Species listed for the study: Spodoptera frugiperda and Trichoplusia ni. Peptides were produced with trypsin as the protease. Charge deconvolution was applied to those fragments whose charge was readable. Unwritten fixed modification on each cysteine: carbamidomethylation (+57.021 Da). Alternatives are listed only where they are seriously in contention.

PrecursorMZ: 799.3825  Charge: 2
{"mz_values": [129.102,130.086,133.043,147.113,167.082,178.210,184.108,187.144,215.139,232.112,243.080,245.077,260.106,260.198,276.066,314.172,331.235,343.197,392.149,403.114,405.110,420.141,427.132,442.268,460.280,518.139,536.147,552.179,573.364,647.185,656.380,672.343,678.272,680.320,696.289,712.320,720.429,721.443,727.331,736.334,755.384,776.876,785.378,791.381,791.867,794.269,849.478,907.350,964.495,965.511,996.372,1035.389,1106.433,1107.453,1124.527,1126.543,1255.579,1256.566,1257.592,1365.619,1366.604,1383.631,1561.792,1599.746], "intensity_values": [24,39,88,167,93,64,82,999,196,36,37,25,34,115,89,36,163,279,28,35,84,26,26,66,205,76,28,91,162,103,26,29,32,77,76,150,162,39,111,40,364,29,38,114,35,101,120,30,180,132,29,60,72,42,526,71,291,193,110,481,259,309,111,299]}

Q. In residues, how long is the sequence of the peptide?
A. Length: 13 residues.

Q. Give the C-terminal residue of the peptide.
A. Lysine (K).

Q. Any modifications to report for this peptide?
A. None to report.

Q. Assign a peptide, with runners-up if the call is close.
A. {"TIQMCDEFIEAIK": "99%"}

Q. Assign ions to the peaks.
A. y1-H2O 129.10, y1-NH3 130.09, imm C(cam) 133.04, y1 147.11, a2 187.14, b2 215.14, QM-CO internal 232.11, DE internal 245.08, QM internal 260.11, y2 260.20, CD internal 276.07, IEA internal 314.17, y3 331.24, b3 343.20, DEF internal 392.15, CDE internal 405.11, QMC internal 420.14, y4-H2O 442.27, y4 460.28, MCDE internal 536.15, CDEF internal 552.18, y5 573.36, y6 720.43, y7 849.48, y8 964.50, y9 1124.53, y10 1255.58, y11-H2O 1365.62, y11-NH3 1366.60, y11 1383.63

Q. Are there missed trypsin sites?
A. No missed cleavages.